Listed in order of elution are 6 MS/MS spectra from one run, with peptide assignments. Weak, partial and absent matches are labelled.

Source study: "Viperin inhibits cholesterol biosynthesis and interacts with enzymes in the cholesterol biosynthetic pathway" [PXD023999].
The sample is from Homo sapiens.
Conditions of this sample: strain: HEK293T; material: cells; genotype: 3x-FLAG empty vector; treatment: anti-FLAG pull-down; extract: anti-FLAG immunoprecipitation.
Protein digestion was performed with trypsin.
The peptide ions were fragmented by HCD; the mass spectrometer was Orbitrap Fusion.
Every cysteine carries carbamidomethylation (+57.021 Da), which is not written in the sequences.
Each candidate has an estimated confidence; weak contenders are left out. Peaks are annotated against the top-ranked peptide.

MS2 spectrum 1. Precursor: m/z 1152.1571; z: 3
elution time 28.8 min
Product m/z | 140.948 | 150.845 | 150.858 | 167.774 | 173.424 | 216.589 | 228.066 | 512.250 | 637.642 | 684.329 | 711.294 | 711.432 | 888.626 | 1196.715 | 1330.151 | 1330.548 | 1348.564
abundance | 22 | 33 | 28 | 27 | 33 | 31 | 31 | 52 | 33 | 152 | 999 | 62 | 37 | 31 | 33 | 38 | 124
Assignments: no assignments
Possible sequences: not identified

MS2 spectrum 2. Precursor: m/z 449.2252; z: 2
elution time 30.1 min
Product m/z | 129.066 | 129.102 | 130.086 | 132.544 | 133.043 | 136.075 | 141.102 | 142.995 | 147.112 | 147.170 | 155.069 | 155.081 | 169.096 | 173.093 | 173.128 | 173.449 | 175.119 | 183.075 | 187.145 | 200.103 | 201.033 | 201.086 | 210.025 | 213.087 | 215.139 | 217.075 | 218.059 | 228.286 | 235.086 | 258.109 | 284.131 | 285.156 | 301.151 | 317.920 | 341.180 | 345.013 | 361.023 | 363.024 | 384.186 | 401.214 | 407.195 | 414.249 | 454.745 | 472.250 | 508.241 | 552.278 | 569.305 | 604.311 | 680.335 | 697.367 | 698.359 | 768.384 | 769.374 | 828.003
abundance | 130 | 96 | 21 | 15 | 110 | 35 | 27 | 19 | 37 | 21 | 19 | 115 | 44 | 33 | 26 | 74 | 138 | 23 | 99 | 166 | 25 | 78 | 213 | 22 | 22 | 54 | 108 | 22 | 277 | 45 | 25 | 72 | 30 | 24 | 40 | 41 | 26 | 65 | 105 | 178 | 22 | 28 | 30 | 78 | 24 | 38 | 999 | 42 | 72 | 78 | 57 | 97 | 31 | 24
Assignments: {"175.119": "y(1)+ +R", "472.250": "y(4)+ +PEA", "569.305": "y(5)+ +P", "285.156": "y(5)++", "697.367": "y(7)+ +AG", "201.086": "b(2)+ +EA", "552.278": "y(5)-NH3+", "680.335": "y(7)-NH3+", "183.075": "b(2)-H2O+", "173.093": "a(2)+", "200.103": "internal AAG"}
Possible sequences:
#1 EAAGPPEAR (prob. 55%)

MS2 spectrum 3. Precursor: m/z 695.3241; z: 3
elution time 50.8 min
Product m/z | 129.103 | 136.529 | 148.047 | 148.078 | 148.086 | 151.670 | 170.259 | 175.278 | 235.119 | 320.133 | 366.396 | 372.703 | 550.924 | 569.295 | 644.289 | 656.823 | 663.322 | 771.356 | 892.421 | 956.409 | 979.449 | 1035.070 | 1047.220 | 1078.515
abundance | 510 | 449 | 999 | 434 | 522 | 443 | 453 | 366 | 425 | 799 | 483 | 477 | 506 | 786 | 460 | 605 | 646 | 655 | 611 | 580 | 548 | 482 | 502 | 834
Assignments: no assignments
Possible sequences: unassigned

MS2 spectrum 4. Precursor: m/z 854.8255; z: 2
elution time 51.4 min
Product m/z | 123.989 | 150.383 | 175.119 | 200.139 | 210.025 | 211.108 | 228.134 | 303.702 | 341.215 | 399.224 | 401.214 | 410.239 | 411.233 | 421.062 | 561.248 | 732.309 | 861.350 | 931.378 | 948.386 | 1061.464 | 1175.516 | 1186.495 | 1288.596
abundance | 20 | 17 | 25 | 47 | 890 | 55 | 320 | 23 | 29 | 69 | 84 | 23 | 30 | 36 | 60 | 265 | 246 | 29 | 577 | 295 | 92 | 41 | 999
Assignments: no assignments
Possible sequences: not identified

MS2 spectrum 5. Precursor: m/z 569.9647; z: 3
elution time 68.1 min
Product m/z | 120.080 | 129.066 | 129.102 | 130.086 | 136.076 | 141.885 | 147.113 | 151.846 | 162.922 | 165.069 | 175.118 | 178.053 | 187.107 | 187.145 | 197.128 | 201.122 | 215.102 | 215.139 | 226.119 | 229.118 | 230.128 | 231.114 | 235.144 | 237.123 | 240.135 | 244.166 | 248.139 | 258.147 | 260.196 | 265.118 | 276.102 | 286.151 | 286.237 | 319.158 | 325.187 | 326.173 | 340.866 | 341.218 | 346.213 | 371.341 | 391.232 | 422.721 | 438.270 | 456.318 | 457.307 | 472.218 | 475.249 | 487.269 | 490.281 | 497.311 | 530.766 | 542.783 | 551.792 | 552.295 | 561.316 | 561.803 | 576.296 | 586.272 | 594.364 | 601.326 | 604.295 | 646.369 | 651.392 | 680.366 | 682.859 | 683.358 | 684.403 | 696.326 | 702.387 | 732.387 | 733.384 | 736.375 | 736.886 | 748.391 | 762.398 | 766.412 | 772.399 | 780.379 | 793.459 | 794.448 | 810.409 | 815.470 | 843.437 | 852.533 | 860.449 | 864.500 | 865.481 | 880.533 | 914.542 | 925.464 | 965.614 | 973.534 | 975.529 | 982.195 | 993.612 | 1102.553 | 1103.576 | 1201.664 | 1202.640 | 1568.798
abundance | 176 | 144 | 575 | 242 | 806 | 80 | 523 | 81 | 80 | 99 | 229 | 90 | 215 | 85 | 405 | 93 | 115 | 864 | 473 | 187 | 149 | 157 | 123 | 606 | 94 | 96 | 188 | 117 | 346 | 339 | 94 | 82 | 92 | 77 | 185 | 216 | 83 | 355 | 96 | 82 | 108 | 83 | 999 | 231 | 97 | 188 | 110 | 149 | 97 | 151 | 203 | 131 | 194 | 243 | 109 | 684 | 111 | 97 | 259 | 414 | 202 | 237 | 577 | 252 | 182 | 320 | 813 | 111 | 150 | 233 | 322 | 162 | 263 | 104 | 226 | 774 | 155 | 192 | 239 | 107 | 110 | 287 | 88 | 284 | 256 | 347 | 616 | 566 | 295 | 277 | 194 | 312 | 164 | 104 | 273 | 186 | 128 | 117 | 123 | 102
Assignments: no assignments
Possible sequences: not identified

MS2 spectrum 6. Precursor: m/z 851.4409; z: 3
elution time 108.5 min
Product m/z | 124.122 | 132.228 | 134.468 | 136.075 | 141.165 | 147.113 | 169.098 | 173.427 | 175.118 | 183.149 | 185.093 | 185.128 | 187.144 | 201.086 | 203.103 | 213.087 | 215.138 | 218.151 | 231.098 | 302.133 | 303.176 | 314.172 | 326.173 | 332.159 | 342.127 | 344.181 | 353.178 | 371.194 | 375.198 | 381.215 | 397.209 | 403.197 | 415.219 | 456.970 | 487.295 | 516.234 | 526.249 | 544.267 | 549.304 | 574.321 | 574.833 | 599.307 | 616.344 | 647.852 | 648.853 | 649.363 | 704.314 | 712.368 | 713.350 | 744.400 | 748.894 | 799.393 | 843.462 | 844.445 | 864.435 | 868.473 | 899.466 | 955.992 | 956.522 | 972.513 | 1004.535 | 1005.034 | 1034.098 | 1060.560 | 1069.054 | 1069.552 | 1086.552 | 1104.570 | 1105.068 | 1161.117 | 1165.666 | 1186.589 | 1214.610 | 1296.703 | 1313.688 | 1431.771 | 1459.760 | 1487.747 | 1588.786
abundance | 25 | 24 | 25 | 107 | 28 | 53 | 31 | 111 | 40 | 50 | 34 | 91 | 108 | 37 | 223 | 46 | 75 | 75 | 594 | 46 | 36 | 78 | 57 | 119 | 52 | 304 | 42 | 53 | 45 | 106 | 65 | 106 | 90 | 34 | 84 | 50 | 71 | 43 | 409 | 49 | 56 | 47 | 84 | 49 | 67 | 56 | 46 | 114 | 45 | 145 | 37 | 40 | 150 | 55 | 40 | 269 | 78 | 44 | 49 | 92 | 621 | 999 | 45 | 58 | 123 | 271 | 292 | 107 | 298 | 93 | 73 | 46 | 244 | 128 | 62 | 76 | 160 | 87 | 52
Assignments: no assignments
Possible sequences: not identified
A peptide near this m/z would explain some peaks: TLSSVQNEVQEALQR (2+), giving y(1)+ 175.118, b(2)+ 215.138, y(2)+ 303.176, y(5)+ 616.344, y(6)+ 744.400, y(8)+ 972.513, y(9)+ 1086.552, y(10)+ 1214.610, y(11)+ 1313.688, y(13)+ 1487.747